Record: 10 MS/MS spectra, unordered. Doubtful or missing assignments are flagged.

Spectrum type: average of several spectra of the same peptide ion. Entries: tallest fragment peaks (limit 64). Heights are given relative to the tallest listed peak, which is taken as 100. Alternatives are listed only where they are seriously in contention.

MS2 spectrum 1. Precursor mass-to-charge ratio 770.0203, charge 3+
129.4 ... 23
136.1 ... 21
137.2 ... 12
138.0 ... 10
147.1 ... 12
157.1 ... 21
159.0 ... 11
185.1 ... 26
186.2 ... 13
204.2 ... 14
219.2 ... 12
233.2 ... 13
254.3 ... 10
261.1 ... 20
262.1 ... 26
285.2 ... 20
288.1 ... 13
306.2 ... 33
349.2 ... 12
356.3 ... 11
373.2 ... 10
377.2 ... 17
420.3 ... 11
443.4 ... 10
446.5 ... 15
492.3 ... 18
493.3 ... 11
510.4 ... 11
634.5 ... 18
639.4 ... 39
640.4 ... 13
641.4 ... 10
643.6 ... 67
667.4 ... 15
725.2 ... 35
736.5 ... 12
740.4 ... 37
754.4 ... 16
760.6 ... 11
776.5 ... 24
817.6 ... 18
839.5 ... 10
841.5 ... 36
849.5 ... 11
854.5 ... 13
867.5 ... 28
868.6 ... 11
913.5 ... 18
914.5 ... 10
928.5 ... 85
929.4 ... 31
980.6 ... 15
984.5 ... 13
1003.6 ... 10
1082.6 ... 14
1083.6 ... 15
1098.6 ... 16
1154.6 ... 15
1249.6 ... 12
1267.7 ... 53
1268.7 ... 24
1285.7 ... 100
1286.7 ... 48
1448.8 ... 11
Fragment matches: y1 +K = 147.1; y2 +D = 262.1; y3 +D = 377.2; y4 +D = 492.3; y5 +F = 639.4; y6 +T = 740.4; y7 +T = 841.5; y8 +S = 928.5; y10 +GL = 1098.6; b2 +IA = 185.1; b6 = 667.4; b7 +S = 754.4; b8 +L = 867.5; b9 +L = 980.6; b12 +DDG = 1267.7; b12^2+ = 634.5; b7-H2O = 736.5; b8-H2O = 849.5; b12-H2O = 1249.6; a2 = 157.1; a8 = 839.5; y5 13C = 640.4; b8 13C = 868.6; y8 13C = 929.4; b12 13C = 1268.7
Sequences that fit: {"IAEDTHSLLDDGLSTTFDDDK": "confident"}
Elemental formula: C97H150N24O41; Explained intensity: 45%

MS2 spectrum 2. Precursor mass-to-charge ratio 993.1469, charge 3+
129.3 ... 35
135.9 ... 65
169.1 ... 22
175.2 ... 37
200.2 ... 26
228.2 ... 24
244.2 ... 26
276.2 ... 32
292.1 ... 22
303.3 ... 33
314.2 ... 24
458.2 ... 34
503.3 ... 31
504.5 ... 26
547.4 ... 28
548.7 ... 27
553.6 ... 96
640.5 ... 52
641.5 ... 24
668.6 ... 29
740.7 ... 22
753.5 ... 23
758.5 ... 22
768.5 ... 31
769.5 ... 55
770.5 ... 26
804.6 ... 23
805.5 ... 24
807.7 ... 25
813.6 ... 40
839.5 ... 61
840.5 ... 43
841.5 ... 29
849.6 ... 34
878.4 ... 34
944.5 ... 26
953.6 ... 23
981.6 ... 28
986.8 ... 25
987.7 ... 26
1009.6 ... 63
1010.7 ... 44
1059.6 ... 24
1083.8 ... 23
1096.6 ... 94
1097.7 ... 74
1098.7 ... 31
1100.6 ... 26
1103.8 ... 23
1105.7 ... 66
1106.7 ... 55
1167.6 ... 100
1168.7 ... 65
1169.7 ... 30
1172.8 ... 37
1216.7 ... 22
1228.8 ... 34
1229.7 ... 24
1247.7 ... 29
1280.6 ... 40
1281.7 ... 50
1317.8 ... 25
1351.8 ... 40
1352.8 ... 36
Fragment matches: y1 +R = 175.2; y2 +Q = 303.3; y5 +HAE = 640.5; y6 +Q(deam) = 769.5; y8 +IA = 953.6; y12 = 1281.7; y21^2+ = 1172.8; y24^2+ +NLM = 1351.8; y25^3+ +Q = 944.5; b2 +FQ = 276.2; b9 = 1100.6; b10 +F = 1247.7; b13^2+ +SYQ = 813.6; b6-H2O = 753.5; b11-NH3 = 1317.8; b13-H2O^2+ = 804.6; y4 or b4 = 503.3; imm Y = 135.9; y5 13C = 641.5; y6 13C = 770.5
Sequences that fit: {"FQNLMHTLDFSYQALASGIAQ(deam)HAEQR": "possible", "FQNLMHTLDFSYQ(deam)ALASGIAQHAEQR": "unlikely", "FQNLMHTLDFSYQALASGIAQHAEQ(deam)R": "unlikely"}

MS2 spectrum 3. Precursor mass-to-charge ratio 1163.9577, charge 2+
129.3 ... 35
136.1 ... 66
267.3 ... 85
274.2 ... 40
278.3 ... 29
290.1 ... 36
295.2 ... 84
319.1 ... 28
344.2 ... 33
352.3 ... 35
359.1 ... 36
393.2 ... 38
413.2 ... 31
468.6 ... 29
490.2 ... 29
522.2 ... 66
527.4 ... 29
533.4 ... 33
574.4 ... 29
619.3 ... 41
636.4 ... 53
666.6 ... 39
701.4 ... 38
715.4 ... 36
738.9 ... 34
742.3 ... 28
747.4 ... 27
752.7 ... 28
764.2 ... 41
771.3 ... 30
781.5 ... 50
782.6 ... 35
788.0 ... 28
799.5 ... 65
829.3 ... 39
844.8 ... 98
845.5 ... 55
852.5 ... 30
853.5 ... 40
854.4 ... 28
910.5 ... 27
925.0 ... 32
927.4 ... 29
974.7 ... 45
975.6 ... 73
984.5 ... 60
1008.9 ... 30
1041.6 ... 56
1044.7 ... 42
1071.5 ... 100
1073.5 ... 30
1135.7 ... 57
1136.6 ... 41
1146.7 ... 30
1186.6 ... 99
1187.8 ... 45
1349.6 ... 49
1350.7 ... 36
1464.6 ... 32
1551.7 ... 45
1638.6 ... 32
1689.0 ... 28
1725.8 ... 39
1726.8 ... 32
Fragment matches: y2 +MK = 278.3; y3 +D = 393.2; y4 +E = 522.2; y5 +N = 636.4; y6 +Y = 799.5; y7 +Q = 927.4; y8 +G = 984.5; y9 +S = 1071.5; y10 +D = 1186.6; y11 +Y = 1349.6; y12 +D = 1464.6; y13 +S = 1551.7; y14 +S = 1638.6; y15 +S = 1725.8; b2 +FF = 295.2; b3 +G = 352.3; y7-NH3 = 910.5; a2 = 267.3; a5 = 574.4; imm Y = 136.1; y11 13C = 1350.7; y15 13C = 1726.8
Sequences that fit: {"FFGSYSSSDYDSGQYNEDMK": "confident"}
Elemental formula: C101H135N23O39S; Explained intensity: 41%

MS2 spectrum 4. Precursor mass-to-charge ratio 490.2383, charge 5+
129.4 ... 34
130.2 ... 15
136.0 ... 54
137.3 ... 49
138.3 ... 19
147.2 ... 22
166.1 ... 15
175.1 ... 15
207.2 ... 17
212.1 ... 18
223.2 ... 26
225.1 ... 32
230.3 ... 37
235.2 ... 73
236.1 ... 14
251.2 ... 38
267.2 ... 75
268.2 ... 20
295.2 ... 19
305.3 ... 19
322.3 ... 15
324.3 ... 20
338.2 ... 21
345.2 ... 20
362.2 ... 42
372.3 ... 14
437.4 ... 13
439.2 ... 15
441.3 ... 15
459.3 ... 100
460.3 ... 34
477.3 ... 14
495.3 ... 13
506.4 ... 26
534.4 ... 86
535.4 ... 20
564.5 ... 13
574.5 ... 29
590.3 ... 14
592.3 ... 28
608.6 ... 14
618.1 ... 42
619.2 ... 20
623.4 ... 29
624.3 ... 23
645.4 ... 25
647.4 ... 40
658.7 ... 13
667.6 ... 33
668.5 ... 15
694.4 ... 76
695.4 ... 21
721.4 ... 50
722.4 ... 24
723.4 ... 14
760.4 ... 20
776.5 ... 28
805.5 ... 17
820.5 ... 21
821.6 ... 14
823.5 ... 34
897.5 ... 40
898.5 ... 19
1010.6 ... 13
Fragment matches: y1 +K = 147.2; y3 +GT = 305.3; y4 +G = 362.2; y5 +P = 459.3; y7 +GE = 645.4; y8 +D = 760.4; y9 +H = 897.5; y10 +L = 1010.6; y11^2+ +H = 574.5; y12^2+ +S = 618.1; y13^2+ +V = 667.6; b2 +FF = 295.2; y4-NH3 = 345.2; y5-H2O = 441.3; a2 = 267.2; y5^2+ or y2-H2O = 230.3; y5 13C = 460.3; y9 13C = 898.5
Sequences that fit: {"FFPHLEDEVVSHLHDGEPGGTK": "confident"}
Elemental formula: C110H159N29O35; Explained intensity: 33%

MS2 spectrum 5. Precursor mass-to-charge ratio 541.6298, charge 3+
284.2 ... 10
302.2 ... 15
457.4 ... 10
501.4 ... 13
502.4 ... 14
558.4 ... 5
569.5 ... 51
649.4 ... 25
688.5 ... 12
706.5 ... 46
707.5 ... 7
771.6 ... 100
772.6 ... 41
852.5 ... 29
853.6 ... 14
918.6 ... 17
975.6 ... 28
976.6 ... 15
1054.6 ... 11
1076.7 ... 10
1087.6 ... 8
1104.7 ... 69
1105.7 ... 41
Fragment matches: y8 = 852.5; y10 +SD = 1054.6; b5 = 569.5; b7 +SD = 771.6; b8 +F = 918.6; b9 +G = 975.6; b10 +E = 1104.7; y3-NH3 = 302.2; y5-H2O = 501.4; y5-NH3 = 502.4; y7-NH3 = 688.5; b10-NH3 = 1087.6; b7 13C = 772.6; y8 13C = 853.6; b9 13C = 976.6; b10 13C = 1105.7
Sequences that fit: {"KITLISDFGEISGSR": "probable"}
Elemental formula: C71H119N19O24; Explained intensity: 81%

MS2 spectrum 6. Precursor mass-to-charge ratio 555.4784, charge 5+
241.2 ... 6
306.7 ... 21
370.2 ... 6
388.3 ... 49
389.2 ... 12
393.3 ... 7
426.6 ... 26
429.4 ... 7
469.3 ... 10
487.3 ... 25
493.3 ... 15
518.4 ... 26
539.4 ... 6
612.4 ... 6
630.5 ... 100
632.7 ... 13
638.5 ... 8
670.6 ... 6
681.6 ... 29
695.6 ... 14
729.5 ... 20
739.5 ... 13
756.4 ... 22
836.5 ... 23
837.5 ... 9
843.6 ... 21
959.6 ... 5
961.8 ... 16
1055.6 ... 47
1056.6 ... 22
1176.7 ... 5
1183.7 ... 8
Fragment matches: y5 = 630.5; y6 +V = 729.5; y7 +N = 843.6; y9 +PD = 1055.6; y10 +K = 1183.7; y12^2+ +GV = 670.6; y17^2+ = 961.8; b4 = 493.3; b3-H2O = 388.3; a2 = 241.2; b3-H2O 13C = 389.2; y9 13C = 1056.6
Sequences that fit: {"HMHSFDPPYAHNGVKPDNVLITQR": "probable"}
Elemental formula: C123H185N37O35S; Explained intensity: 53%

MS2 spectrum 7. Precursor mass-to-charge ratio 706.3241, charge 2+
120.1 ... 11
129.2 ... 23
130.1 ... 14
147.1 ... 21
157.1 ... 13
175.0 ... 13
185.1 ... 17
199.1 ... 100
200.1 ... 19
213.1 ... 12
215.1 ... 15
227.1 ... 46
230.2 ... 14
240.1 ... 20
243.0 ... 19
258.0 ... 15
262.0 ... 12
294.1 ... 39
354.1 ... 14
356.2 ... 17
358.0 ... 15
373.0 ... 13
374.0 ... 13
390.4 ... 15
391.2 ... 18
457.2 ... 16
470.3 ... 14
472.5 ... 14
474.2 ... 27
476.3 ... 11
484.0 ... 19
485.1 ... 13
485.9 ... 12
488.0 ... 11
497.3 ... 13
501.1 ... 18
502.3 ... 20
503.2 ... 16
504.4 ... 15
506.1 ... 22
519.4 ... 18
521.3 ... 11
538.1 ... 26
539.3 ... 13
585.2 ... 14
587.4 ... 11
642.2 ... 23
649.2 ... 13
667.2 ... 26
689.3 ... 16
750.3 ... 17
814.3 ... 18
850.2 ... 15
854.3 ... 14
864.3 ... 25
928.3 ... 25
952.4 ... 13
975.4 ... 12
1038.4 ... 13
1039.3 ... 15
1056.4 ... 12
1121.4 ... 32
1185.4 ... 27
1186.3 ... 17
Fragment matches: y1 +K = 147.1; y2 +M(ox) = 294.1; y4 +ED = 538.1; y5 +E = 667.2; y6 +F = 814.3; y7 +N = 928.3; y8 +Q = 1056.4; y9 +E = 1185.4; b2 +IL = 227.1; b3 +E = 356.2; a2 = 199.1; a8 = 975.4; imm F = 120.1; y9 13C = 1186.3
Sequences that fit: {"ILEQNFEEDM(ox)K": "confident"}
Elemental formula: C60H94N14O23S; Explained intensity: 33%

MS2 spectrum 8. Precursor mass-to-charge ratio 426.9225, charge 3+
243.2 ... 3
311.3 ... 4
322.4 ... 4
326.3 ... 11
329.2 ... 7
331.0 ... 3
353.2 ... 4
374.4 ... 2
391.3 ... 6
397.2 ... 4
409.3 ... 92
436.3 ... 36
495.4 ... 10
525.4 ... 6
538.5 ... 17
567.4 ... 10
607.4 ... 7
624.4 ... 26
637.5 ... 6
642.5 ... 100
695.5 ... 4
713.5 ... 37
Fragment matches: y5 = 642.5; y6 +A = 713.5; b6 = 637.5; y5-H2O = 624.4; y6-H2O = 695.5; b4-NH3 = 436.3; a3 = 311.3; a5 = 538.5; y4-H2O or b9-H2O^2+ = 495.4
Sequences that fit: {"KLPNIAEQLPR": "possible"}

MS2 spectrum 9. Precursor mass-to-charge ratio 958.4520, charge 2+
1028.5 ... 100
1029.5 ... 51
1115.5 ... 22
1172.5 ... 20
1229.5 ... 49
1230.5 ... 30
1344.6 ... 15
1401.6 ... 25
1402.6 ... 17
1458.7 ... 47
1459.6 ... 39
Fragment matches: y9 = 1028.5; y10 +S = 1115.5; y11 +G = 1172.5; y12 +G = 1229.5; y13 +D = 1344.6; y14 +G = 1401.6; y15 +G = 1458.7; y9 13C = 1029.5; y12 13C = 1230.5; y14 13C = 1402.6; y15 13C = 1459.6
Sequences that fit: {"IGTWGGDGGSPC(cam)DITVAPR": "probable"}
Elemental formula: C81H126N24O28S; Explained intensity: 100%

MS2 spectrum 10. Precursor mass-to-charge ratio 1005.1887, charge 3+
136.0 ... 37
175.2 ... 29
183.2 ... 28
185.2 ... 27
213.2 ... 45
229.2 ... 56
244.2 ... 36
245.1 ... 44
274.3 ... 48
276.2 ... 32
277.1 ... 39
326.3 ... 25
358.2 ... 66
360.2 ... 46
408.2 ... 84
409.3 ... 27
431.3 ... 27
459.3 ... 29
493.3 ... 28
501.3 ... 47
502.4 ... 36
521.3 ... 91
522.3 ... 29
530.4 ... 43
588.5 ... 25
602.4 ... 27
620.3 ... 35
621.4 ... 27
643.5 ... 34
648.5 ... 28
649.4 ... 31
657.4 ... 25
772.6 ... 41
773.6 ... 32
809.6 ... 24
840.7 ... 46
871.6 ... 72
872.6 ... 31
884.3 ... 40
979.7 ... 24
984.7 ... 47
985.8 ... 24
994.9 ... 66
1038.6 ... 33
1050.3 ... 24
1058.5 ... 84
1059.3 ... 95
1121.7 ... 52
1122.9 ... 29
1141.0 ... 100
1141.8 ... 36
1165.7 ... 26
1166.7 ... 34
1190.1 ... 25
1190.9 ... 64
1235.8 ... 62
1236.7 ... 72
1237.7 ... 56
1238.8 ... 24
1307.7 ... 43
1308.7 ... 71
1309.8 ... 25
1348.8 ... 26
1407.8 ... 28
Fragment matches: y1 +R = 175.2; y4 +QLN = 530.4; y5 +I = 643.5; y6 +E = 772.6; y7 +V = 871.6; y8 +I = 984.7; y9 +H = 1121.7; y10 +N = 1235.8; y11 +I = 1348.8; y14^2+ +TTE = 840.7; y20^2+ = 1190.9; b2 +ID = 229.2; b3 +E = 358.2; b4 +Y = 521.3; a12 = 1407.8; imm Y = 136.0; b4 13C = 522.3; y7 13C = 872.6; y8 13C = 985.8; y9 13C = 1122.9
Sequences that fit: {"IDEYIVFQ(deam)PLDTTEINHIVEIQLNR": "likely", "IDEYIVFQPLDTTEIN(deam)HIVEIQLNR": "unlikely"}

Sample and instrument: The sample derives from Zea mays. Spectra were acquired by HCD fragmentation. Fragment masses are of low resolution, good to about 0.5 m/z.